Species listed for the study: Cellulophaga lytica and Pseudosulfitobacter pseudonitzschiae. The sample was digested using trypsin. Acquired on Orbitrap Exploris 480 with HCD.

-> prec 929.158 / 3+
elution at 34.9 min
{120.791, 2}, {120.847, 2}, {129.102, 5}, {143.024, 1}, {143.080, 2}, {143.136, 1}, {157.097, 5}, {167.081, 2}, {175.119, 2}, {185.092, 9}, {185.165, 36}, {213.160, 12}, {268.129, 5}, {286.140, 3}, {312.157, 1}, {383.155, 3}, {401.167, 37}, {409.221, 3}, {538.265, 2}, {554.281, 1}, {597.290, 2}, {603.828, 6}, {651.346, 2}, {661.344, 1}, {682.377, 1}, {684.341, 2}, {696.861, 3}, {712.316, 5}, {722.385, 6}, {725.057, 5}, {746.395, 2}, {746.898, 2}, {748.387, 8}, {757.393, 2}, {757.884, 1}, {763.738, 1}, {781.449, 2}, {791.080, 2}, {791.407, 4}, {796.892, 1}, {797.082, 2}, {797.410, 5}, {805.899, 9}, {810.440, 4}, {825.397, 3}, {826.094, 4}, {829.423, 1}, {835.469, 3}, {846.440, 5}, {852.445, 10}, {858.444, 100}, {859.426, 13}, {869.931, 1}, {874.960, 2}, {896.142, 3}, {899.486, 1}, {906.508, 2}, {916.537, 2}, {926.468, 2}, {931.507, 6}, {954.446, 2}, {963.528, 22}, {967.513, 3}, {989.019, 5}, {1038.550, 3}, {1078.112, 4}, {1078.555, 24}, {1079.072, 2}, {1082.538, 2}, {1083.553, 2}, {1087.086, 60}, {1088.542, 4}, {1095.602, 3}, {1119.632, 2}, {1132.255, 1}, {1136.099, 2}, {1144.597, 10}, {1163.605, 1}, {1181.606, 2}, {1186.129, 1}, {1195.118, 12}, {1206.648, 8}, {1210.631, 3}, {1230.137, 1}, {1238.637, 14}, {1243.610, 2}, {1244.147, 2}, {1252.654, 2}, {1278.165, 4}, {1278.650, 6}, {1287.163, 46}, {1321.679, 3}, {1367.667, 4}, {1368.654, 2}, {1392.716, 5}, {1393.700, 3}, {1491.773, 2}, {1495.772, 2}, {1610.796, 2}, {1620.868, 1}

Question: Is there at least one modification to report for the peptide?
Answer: Yes. Reportable: deamidation on N17.

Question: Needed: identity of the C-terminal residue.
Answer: The residue is arginine (R).

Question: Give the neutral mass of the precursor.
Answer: 2784.452 Da = 3 × (m/z − 1.00728).

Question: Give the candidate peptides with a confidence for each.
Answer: VIPSTDPVDLEKVADKN[Deamidated]GAIALEFSR (confident)

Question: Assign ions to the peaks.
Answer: int(PS-CO) (157.10) | int(PS-H2O) (167.08) | y1 (175.12) | int(PS) (185.09) | a2 (185.17) | b2 (213.16) | int(PST-H2O) (268.13) | int(PST) (286.14) | int(DPV) (312.16) | int(PSTD) (401.17) | y3 (409.22) | y4 (538.27) | int(PVDLE) (554.28) | int(PSTDPV) (597.29) | y11^2+ (603.83) | y5 (651.35) | y12^2+ (661.34) | int(PVDLEK) (682.38) | y13^2+ (696.86) | y6 (722.39) | y14^2+ (746.40) | y14^2+ 13C (746.90) | y15^2+ (810.44) | y23^3+ (826.09) | y7 (835.47) | y24^3+ (858.44) | y16^2+ (874.96) | y25^3+ (896.14) | y8 (906.51) | y17^2+ (931.51) | y9 (963.53) | y18^2+ (989.02) | y19^2+ (1038.55) | y10 (1078.56) | y20^2+ (1087.09) | y21^2+ (1144.60) | y22^2+ (1195.12) | y11 (1206.65) | y23^2+ (1238.64) | y24-H2O^2+ (1278.17) | y24-NH3^2+ (1278.65) | y24^2+ (1287.16) | y12 (1321.68) | y13 (1392.72) | y14 (1491.77)